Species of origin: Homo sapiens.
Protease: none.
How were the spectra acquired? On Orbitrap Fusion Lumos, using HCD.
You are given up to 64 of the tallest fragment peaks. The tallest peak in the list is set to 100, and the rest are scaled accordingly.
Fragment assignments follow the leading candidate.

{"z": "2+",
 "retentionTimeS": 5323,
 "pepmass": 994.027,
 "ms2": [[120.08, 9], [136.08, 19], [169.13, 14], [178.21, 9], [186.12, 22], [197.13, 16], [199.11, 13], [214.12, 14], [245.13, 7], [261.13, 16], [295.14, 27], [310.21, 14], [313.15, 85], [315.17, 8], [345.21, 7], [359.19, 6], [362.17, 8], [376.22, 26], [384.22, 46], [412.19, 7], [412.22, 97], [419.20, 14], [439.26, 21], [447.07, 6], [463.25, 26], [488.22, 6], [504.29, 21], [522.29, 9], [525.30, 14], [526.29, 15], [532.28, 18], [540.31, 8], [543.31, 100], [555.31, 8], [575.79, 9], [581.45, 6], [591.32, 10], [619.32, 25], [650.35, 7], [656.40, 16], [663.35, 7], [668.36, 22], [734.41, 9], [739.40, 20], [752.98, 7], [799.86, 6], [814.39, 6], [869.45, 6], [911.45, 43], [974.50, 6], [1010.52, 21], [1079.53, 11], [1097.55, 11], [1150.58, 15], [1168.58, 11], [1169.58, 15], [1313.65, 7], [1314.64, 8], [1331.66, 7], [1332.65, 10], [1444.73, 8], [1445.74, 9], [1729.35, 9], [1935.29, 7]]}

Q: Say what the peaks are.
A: 136.08 is imm Y | 169.13 is a2 | 186.12 is internal NV-CO | 197.13 is b2 | 199.11 is internal PT | 214.12 is internal NV | 295.14 is internal PTN-H2O | 310.21 is b3 | 313.15 is internal PTN | 315.17 is internal TNV | 345.21 is y3 | 412.22 is internal PTNV | 439.26 is b4 | 522.29 is b5-H2O | 525.30 is y5-H2O | 526.29 is y5-NH3 | 540.31 is b5 | 543.31 is y5 | 650.35 is b6-H2O | 656.40 is y6 | 668.36 is b6 | 739.40 is b7 | 911.45 is b9 | 1010.52 is b10 | 1079.53 is b11-H2O | 1097.55 is b11 | 1150.58 is b12-H2O | 1168.58 is b12 | 1169.58 is b12 isotope | 1313.65 is b13-H2O | 1331.66 is b13 | 1332.65 is b13 isotope | 1444.73 is b14 | 1445.74 is b14 isotope

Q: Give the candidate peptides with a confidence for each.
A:
  PVIETQAGDVSAYIPTNVI (confidence 99%)

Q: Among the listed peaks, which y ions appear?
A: y3, y5 and y6.

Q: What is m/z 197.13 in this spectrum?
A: That's b2 at m/z 197.13, in other words the first 2 residues (PV), charge 1+.